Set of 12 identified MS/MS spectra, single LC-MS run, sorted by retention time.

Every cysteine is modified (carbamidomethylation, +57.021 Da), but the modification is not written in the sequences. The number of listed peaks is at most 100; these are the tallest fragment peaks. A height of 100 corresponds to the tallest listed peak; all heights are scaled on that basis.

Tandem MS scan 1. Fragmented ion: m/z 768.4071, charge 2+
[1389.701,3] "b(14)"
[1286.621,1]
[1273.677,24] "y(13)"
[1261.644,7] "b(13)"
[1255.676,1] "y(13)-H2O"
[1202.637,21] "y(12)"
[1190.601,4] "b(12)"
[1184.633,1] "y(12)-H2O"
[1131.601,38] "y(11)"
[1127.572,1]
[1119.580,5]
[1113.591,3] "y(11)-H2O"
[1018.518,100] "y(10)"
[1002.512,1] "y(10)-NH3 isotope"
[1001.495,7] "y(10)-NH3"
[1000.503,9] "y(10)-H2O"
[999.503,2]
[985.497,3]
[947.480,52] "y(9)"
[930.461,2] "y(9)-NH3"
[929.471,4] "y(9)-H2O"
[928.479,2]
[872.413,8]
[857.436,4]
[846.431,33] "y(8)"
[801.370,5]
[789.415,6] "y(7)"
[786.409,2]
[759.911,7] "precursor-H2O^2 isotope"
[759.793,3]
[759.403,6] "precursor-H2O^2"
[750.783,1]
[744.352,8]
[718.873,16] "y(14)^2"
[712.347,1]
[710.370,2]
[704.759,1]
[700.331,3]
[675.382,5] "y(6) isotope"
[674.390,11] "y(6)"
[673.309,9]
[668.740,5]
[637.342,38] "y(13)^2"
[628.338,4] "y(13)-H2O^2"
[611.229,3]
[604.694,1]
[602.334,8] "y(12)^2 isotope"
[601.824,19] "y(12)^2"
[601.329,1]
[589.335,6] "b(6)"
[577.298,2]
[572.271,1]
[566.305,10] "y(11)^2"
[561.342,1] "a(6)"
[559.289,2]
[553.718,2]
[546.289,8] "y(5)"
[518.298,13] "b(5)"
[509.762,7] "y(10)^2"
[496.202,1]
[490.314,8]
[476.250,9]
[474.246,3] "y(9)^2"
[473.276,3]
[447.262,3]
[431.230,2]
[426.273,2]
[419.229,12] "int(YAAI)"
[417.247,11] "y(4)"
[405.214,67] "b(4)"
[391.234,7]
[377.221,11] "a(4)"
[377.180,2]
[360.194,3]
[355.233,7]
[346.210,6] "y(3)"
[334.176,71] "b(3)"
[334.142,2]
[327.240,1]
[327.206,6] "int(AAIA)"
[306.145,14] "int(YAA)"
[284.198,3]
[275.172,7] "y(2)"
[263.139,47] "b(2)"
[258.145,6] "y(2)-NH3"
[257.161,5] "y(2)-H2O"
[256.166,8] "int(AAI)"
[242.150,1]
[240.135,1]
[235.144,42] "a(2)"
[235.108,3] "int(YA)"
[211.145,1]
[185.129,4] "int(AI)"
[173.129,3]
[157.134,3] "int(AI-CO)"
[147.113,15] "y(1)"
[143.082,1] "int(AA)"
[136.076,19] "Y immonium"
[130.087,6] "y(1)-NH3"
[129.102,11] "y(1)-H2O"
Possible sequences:
1) VYAAIATGDKEAAQK | very high, 99%
Molecular formula: C67H110N18O23
Intensity explained: 86%

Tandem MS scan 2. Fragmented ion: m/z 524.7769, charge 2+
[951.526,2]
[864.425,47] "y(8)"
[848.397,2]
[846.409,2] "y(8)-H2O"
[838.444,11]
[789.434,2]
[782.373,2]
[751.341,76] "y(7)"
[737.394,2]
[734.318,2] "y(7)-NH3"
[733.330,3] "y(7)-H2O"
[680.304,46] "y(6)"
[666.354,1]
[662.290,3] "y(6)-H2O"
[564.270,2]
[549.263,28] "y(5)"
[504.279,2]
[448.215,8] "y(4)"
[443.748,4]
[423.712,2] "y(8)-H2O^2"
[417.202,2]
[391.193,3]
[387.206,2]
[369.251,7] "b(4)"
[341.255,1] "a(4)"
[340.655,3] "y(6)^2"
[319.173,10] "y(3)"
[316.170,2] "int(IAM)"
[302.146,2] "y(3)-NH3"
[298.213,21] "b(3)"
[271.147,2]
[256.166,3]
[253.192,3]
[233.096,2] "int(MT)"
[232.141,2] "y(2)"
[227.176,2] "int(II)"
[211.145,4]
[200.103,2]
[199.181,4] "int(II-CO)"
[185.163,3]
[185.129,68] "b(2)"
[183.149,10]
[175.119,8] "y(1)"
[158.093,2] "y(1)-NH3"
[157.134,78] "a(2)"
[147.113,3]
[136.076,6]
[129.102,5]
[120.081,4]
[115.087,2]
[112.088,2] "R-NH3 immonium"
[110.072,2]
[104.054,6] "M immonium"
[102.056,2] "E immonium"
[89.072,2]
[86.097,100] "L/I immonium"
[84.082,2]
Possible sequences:
1) AIIAMTESGR | very high, 99%
Molecular formula: C43H77N13O15S
Intensity explained: 86%

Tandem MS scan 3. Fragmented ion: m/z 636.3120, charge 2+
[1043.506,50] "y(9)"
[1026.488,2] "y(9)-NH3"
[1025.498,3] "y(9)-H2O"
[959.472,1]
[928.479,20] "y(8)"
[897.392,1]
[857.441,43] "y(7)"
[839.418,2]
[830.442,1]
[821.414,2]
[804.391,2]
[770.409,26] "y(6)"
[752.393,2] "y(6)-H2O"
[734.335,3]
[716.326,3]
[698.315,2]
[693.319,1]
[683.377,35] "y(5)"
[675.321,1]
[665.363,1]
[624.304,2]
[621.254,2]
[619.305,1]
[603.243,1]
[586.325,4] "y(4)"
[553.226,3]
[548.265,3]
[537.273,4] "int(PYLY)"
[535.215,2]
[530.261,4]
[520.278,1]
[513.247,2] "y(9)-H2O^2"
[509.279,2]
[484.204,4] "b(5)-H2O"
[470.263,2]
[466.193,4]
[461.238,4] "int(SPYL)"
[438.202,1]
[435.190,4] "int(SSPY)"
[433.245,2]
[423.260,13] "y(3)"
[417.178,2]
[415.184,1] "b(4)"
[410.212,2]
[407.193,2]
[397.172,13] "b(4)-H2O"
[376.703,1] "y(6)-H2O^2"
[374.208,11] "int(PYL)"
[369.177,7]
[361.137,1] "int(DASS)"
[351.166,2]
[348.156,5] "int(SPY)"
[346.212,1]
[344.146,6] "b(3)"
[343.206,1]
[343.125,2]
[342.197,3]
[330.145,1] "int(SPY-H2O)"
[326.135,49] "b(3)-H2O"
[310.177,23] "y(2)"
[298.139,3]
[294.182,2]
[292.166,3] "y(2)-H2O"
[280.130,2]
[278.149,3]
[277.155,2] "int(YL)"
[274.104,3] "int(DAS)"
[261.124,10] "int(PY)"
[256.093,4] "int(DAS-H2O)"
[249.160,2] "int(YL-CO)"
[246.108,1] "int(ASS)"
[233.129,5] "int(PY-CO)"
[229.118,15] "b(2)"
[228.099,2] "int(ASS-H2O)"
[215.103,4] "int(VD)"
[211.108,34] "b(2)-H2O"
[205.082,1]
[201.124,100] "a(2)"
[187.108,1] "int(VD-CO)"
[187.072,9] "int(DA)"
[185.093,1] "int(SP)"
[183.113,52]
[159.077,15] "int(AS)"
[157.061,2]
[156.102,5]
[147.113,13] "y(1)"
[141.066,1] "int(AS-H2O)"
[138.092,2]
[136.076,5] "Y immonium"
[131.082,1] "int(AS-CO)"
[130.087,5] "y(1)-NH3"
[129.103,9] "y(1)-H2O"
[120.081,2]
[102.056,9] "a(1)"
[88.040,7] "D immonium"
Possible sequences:
1) EVDASSPYLYK | very high, 99%
Molecular formula: C58H86N12O20
Intensity explained: 80%

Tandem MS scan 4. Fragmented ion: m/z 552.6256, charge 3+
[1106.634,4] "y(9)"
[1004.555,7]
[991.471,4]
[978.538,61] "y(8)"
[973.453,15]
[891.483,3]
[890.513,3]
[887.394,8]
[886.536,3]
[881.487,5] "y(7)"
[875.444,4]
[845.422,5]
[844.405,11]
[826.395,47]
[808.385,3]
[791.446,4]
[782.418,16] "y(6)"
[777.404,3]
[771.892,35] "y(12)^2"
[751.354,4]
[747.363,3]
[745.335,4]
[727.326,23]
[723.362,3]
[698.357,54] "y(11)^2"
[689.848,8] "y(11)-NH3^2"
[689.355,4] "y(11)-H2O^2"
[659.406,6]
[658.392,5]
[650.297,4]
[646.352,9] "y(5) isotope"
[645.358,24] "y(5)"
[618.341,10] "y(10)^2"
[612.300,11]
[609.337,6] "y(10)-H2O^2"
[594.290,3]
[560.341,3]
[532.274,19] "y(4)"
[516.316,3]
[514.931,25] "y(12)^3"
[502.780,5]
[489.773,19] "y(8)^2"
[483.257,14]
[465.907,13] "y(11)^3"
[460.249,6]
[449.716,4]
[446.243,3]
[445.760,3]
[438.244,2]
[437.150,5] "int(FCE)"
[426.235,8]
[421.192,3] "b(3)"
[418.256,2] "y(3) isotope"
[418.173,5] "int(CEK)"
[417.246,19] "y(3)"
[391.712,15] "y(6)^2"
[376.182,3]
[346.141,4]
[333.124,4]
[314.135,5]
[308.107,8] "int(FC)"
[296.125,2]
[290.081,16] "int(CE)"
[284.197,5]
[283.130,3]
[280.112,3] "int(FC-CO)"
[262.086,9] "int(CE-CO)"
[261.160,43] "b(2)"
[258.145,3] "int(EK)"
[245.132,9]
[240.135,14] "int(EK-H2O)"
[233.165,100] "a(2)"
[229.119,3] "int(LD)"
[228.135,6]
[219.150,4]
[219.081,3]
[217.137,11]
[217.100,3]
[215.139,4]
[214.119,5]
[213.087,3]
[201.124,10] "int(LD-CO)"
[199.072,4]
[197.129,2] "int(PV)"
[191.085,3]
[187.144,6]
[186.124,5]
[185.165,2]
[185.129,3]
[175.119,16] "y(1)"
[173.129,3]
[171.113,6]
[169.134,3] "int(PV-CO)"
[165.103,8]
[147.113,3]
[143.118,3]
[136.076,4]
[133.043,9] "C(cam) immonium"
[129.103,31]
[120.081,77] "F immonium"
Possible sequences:
1) IFCEKPVHLDIER | very high, 99%
Molecular formula: C74H118N20O21S
Intensity explained: 63%

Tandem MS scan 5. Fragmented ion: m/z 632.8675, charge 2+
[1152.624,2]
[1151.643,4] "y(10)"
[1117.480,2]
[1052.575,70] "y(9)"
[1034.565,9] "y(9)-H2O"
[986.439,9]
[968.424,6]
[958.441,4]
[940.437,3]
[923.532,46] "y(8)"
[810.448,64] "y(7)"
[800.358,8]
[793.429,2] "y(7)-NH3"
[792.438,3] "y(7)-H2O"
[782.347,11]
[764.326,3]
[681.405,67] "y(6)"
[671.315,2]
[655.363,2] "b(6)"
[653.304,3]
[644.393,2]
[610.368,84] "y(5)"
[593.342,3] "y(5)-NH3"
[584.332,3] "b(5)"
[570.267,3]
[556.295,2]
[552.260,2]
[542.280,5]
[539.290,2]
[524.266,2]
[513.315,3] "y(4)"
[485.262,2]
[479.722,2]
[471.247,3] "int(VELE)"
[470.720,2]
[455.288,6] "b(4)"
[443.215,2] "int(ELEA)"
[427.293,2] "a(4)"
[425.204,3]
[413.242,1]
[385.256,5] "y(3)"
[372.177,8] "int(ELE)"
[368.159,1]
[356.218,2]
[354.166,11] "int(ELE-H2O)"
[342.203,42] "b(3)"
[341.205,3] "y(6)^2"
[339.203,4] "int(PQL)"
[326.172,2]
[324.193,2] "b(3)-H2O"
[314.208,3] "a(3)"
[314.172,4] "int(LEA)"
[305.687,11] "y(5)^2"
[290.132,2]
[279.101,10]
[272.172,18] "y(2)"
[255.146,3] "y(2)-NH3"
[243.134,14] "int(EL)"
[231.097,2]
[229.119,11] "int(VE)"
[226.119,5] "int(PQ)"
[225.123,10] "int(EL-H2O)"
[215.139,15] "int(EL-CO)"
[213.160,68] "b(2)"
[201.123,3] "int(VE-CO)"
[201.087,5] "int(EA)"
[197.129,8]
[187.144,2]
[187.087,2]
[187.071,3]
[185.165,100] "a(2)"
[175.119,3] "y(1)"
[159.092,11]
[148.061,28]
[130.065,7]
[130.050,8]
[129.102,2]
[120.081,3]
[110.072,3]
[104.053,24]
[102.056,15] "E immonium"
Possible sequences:
1) LVELEAPQLPR | very high, 99%
Molecular formula: C57H97N15O17
Intensity explained: 79%

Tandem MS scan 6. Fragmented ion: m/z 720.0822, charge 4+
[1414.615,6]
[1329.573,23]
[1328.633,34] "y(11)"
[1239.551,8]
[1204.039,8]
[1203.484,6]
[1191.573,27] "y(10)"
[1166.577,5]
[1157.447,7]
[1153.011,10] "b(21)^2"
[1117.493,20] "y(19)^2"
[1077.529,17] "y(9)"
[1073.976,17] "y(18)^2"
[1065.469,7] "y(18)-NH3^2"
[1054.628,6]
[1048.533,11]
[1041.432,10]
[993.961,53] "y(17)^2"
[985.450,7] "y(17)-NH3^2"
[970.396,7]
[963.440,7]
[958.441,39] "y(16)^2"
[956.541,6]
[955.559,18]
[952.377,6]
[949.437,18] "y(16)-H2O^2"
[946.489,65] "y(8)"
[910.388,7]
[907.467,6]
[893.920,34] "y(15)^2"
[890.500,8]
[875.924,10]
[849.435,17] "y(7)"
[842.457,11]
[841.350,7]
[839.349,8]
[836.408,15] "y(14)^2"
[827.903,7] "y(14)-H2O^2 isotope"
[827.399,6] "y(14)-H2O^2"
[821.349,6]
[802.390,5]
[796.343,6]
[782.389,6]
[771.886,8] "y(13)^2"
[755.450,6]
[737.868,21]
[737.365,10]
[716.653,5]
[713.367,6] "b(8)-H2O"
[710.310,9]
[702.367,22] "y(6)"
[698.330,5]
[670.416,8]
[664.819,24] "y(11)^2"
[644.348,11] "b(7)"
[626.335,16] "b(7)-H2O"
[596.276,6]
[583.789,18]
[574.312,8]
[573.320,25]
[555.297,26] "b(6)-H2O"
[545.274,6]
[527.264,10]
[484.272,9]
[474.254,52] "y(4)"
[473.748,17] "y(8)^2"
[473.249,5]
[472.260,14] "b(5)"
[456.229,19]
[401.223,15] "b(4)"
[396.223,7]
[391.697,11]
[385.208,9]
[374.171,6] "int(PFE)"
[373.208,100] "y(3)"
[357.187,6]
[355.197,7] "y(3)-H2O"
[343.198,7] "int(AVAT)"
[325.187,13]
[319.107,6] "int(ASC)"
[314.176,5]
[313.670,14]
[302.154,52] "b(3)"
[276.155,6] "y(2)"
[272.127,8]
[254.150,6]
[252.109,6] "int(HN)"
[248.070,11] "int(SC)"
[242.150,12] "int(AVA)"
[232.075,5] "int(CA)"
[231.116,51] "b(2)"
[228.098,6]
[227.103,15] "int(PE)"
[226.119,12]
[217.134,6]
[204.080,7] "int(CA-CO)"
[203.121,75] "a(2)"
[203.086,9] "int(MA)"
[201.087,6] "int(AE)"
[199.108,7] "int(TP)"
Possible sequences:
1) VMAVATASCAEDETIHNMPFEVTPEK | very high, 99%
Molecular formula: C122H193N31O43S3
Intensity explained: 67%

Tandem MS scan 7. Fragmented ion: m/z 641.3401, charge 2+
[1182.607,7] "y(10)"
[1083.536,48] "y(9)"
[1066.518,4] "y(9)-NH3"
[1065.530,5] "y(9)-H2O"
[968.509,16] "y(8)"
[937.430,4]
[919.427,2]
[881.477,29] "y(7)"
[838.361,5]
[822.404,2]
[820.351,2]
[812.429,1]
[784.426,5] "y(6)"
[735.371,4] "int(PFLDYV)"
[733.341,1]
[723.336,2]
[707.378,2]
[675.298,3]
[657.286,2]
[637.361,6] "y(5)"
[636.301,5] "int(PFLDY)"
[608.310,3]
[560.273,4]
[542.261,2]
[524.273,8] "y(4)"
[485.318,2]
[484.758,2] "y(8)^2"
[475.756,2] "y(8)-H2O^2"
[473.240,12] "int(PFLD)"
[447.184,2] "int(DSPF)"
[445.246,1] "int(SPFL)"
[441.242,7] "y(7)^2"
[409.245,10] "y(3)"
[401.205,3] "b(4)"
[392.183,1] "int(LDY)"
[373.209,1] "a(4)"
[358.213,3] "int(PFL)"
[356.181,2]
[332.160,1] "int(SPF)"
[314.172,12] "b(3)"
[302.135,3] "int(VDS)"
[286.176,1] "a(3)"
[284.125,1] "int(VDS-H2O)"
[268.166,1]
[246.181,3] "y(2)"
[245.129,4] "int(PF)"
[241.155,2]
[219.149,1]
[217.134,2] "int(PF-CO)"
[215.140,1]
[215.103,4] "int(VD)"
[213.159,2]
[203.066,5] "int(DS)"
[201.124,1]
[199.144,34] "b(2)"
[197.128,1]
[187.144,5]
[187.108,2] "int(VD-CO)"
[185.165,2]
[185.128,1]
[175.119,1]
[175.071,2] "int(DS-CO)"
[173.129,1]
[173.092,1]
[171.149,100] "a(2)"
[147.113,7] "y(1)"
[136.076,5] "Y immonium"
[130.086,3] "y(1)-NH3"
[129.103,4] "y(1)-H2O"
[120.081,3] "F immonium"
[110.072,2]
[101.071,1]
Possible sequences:
1) VVDSPFLDYVK | very high, 99%
Molecular formula: C61H92N12O18
Intensity explained: 86%

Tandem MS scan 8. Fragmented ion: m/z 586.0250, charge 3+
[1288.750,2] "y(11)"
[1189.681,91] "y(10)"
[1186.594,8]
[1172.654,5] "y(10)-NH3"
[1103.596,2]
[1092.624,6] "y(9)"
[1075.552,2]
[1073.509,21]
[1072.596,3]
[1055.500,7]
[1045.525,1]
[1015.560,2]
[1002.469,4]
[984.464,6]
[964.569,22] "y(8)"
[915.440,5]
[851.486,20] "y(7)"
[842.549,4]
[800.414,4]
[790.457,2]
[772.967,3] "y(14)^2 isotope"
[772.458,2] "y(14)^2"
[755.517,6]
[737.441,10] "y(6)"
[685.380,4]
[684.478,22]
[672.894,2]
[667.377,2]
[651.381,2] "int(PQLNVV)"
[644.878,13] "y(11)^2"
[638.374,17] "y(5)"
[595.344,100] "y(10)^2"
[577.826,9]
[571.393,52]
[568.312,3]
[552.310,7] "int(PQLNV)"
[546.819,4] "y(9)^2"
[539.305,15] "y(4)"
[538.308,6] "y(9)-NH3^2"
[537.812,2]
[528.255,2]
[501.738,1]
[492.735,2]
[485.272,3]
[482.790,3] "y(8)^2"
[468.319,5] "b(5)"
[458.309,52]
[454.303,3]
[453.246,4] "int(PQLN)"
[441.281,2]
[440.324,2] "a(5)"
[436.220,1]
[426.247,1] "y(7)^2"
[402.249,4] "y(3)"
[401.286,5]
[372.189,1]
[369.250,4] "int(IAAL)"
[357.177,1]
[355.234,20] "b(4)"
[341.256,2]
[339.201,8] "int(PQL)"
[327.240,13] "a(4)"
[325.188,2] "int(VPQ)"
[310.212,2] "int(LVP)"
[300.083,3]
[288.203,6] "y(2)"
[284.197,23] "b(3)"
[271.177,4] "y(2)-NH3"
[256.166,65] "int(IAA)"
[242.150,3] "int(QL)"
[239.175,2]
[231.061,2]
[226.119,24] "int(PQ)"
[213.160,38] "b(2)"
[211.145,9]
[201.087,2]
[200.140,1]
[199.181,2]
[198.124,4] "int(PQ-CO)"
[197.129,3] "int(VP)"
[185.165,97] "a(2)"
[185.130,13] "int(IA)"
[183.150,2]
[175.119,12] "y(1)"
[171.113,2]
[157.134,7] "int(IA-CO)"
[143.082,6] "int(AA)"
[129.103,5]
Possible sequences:
1) VIAALVPQLNVVHNIR | very high, 99%
Molecular formula: C80H138N24O20
Intensity explained: 72%
Looks chimeric with: KNELTVDDSAIIGIIR, 3+, precursor 586.33. Ions: b(3) 372.189, y(3) 401.286, y(4) 458.309, b(4) 485.272, y(5) 571.393, y(6) 684.478, b(6) 685.380, y(7) 755.517, b(7) 800.414, y(8) 842.549, b(8) 915.440, b(9) 1002.469, y(10) 1072.596, b(10) 1073.509, b(11) 1186.594

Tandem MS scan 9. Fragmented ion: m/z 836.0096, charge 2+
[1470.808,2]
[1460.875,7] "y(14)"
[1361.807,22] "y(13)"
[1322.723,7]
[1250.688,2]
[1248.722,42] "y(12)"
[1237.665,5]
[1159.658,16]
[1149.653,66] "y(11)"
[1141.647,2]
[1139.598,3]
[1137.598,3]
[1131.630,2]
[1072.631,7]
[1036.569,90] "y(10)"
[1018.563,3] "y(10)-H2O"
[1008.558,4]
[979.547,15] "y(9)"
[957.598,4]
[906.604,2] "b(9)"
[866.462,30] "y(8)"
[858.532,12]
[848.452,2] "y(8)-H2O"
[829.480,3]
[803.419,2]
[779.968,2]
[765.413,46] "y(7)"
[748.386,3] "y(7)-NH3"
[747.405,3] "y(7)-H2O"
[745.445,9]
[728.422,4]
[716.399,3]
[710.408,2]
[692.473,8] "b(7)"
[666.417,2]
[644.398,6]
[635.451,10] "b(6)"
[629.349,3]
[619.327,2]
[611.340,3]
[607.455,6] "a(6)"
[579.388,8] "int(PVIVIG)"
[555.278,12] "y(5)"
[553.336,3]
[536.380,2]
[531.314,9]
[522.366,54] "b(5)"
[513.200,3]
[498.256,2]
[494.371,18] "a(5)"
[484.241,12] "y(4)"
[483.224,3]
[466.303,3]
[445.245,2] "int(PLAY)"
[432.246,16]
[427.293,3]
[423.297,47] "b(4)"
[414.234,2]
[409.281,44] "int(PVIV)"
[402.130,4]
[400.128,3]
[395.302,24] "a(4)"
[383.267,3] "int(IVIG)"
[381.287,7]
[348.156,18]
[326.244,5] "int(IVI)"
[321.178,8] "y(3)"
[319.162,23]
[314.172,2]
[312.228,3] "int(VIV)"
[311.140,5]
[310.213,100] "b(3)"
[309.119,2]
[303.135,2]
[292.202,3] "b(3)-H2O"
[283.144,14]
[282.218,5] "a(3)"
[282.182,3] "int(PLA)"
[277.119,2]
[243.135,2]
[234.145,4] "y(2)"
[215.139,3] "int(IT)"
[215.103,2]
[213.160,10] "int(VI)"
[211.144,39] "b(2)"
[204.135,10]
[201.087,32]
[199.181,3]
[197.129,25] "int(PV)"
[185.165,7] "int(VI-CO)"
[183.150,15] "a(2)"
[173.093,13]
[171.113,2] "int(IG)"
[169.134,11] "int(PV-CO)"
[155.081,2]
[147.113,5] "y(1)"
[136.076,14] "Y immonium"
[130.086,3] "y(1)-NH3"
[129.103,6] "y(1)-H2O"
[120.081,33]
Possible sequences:
1) LPVIVIGITPLAYSSK | very high, 99%
Molecular formula: C80H135N17O21
Intensity explained: 72%

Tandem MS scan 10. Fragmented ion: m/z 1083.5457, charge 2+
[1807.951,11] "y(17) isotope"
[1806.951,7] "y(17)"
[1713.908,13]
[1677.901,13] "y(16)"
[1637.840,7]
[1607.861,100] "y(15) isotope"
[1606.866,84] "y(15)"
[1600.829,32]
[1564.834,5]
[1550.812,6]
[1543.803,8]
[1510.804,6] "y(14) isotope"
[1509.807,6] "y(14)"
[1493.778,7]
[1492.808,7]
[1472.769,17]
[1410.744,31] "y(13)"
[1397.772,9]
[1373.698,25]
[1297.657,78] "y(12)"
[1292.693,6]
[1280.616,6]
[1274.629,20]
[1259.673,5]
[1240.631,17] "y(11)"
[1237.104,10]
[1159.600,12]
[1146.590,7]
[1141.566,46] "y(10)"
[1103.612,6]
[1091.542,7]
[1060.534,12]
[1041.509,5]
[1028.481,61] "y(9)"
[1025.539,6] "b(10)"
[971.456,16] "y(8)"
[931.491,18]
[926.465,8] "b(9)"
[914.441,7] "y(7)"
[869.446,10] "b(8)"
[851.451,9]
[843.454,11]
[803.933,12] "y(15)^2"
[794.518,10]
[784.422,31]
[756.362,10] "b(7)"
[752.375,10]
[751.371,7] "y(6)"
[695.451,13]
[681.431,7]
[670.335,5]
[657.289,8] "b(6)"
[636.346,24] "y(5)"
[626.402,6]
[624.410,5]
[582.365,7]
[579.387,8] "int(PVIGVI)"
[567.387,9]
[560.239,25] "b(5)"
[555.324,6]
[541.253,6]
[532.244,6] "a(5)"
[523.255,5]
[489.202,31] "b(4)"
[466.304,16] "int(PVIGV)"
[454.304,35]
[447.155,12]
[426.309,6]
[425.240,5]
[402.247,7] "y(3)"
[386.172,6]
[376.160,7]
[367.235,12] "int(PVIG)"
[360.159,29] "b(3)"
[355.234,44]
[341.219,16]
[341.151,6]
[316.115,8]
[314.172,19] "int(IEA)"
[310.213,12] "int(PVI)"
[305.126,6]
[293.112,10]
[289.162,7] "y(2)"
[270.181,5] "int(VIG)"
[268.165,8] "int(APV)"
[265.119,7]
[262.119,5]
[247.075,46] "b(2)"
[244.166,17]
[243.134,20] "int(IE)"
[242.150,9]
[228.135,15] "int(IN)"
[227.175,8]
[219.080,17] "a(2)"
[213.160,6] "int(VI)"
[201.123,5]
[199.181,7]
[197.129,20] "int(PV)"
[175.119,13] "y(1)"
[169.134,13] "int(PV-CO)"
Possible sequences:
1) DMIEAPVIGVIGGYDAYINR | very high, 99%
Molecular formula: C97H152N24O30S
Intensity explained: 60%

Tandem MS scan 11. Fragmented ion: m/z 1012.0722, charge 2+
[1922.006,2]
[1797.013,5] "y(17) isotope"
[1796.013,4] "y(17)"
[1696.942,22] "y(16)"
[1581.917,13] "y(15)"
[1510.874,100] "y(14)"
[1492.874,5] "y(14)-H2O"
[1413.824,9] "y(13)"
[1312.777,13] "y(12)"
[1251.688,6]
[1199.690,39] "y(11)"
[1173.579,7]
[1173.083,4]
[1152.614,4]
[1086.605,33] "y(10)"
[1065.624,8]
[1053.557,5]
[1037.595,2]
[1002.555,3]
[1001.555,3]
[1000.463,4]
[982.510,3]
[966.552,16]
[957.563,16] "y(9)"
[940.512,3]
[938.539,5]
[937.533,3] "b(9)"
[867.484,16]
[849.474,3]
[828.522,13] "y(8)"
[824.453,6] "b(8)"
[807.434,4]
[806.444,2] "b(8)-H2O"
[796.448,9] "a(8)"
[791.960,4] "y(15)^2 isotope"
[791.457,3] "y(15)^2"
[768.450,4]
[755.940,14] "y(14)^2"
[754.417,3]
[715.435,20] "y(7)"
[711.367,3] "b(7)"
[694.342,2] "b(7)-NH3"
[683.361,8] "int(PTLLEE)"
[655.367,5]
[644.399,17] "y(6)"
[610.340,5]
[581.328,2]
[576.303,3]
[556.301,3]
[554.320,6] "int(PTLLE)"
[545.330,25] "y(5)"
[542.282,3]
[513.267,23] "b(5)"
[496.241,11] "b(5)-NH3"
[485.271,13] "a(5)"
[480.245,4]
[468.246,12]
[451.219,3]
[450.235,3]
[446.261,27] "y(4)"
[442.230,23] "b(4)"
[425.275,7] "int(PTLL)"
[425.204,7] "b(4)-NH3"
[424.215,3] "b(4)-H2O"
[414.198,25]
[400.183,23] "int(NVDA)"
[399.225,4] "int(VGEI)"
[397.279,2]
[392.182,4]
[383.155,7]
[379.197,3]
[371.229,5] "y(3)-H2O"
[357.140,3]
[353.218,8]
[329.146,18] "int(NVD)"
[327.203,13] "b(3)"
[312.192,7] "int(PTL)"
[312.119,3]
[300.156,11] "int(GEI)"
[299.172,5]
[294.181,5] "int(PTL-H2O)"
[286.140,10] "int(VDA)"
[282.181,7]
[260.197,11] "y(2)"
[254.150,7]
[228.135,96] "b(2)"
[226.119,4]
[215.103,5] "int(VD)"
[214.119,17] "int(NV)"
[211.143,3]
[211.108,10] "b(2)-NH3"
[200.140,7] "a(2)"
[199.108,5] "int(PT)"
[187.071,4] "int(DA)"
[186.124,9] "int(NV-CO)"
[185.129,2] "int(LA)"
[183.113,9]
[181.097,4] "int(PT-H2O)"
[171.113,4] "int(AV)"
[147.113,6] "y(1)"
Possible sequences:
1) LNVDAPTLLEELAVVGEIK | very high, 99%
Molecular formula: C91H155N21O30
Intensity explained: 77%

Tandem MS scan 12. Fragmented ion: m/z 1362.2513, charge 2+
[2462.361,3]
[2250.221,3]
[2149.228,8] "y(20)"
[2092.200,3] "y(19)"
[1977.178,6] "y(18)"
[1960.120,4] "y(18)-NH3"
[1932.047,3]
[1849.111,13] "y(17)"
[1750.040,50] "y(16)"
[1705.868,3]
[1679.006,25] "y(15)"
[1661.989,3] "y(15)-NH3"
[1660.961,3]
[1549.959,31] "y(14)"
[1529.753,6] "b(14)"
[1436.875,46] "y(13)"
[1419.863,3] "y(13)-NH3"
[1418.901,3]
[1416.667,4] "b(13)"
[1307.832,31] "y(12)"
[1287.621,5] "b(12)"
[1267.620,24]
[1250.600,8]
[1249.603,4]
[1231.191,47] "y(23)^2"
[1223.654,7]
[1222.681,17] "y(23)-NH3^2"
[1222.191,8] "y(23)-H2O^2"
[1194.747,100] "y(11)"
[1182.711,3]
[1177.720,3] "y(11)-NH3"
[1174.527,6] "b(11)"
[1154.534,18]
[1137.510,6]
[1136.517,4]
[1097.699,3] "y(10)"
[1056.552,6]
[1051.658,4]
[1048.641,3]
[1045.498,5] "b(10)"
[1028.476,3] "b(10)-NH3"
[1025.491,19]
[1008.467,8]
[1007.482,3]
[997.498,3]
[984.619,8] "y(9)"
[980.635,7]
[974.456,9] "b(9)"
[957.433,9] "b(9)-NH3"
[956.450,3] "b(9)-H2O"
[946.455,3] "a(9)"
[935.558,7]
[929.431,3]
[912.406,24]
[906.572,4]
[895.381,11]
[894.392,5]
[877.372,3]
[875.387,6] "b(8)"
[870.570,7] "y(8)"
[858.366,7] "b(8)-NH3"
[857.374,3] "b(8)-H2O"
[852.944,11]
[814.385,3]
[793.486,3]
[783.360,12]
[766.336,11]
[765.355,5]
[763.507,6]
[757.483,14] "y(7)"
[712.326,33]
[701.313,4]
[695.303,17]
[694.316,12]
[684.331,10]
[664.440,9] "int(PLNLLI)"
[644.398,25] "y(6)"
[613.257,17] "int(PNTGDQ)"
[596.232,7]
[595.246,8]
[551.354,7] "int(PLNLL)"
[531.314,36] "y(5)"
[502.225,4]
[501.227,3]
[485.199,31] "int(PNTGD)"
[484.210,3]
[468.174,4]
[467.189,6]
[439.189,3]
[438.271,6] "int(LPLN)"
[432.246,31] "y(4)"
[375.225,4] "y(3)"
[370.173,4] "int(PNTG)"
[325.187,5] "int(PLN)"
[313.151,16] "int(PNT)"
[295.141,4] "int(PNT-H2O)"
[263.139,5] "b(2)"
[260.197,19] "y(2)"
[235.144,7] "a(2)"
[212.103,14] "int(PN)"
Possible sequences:
1) YVPNTGDQVAEIELPLNLLIVGDLK | very high, 99%
Molecular formula: C124H203N29O39
Intensity explained: 67%

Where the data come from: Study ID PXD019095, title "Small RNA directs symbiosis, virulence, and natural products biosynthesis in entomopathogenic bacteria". The biological source of the sample is Photorhabdus laumondii. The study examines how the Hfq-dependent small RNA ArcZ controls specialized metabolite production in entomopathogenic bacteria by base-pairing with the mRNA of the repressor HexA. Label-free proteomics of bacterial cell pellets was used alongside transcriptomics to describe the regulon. The protease used was trypsin. The experiment used Q Exactive as its mass spectrometer.